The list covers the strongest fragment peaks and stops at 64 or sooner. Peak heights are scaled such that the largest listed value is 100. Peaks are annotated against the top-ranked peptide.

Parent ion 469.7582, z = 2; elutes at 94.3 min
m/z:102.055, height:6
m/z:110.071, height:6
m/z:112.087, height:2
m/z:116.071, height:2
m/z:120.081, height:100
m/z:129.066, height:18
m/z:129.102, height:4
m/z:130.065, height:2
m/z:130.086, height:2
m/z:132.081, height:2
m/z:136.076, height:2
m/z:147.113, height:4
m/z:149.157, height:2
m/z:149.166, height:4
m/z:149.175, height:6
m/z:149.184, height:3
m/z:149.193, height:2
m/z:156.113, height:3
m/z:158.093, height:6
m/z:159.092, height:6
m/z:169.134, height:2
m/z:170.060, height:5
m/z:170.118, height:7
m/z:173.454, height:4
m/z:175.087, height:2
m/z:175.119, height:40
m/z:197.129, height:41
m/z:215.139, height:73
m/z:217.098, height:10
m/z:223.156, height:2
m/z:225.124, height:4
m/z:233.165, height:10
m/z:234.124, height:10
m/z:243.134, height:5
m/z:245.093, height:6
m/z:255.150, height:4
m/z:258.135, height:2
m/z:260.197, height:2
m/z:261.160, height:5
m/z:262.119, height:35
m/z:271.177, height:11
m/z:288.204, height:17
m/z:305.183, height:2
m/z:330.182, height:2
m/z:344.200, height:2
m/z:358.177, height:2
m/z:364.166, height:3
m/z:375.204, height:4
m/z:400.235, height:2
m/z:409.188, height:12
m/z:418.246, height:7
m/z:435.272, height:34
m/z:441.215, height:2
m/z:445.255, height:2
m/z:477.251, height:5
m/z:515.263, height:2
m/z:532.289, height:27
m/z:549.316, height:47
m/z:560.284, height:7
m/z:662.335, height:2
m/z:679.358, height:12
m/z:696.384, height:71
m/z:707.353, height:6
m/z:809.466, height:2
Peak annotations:
* 175.119 = y1
* 288.204 = y2
* 435.272 = y3
* 549.316 = y4
* 696.384 = y5
* 809.466 = y6
* 243.134 = b2
* 158.093 = y1-NH3
* 271.177 = y2-NH3
* 418.246 = y3-NH3
* 532.289 = y4-NH3
* 679.358 = y5-NH3
* 225.124 = b2-H2O
* 102.055 = a1
* 215.139 = a2
* 233.165 = internal-IF-CO
* 234.124 = internal-FN-CO
* 261.160 = internal-IF
* 262.119 = internal-FN
* 375.204 = internal-IFN
* 409.188 = internal-FNF
* 112.087 = R-NH3 immonium
* 120.081 = F immonium
Best match: EIFNFIR - confident
Mods: none | Elemental formula: C45H67N11O11 | Calculated monoisotopic mass: 937.5022 Da | Precursor mass error: -0.3 ppm | Matched intensity: 74% | Taxon: Fusobacterium nucleatum | Neutral mass: 937.502 Da

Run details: The analysed material came from Fusobacterium nucleatum subsp. nucleatum ATCC 23726. Sample details: strain: ATCC 23726; material: cells; genome: NZ_CP028109.1. Protease: trypsin. The measurements used Orbitrap Fusion as the mass spectrometer and HCD for fragmentation.